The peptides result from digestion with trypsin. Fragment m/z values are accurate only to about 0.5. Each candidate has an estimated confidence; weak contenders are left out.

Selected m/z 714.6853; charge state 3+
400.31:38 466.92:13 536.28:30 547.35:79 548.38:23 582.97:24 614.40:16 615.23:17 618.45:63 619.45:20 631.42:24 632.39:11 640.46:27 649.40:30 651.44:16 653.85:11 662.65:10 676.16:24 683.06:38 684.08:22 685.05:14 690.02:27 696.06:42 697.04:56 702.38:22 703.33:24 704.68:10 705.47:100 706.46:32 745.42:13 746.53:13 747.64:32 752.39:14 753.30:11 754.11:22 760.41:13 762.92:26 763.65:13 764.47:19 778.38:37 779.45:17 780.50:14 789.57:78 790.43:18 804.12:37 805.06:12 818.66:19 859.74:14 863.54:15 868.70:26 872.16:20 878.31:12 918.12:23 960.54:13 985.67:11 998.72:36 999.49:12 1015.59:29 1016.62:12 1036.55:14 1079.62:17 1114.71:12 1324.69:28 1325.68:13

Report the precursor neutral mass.
A neutral mass of 2141.034 Da follows from (m/z − 1.00728) × 3.

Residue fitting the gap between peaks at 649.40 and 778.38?
Gap of 128.98 observed, consistent with residue mass 129.04 for glutamate (E).

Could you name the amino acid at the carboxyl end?
That is lysine (K).

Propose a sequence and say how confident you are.
- ATYAELESIQCDLSAFPGVK, firm, 99%

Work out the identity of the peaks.
400.31 is y4+, 536.28 is b5+, 547.35 is y5+, 548.38 is y5+ 13C, 582.97 is y11++, 618.45 is y6+, 619.45 is y6+ 13C, 649.40 is b6+, 653.85 is b12-H2O++, 683.06 is y13++, 705.47 is y7+, 706.46 is y7+ 13C, 747.64 is y14++, 754.11 is b14-H2O++, 760.41 is b7-H2O+, 762.92 is b14++, 778.38 is b7+, 779.45 is b7+ 13C, 789.57 is b15-H2O++, 804.12 is y15++, 818.66 is y8+, 868.70 is y16++, 872.16 is b16++, 960.54 is b9-H2O+, 985.67 is y18++, 998.72 is b19++, 1036.55 is y10+, 1324.69 is b12+, 1325.68 is b12+ 13C

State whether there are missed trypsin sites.
None.

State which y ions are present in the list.
y4, y5, y6, y7, y8, y10, y11, y13, y14, y15, y16 and y18.

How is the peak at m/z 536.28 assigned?
That peak, m/z 536.28, is b5+: the first 5 residues (ATYAE), charge 1+.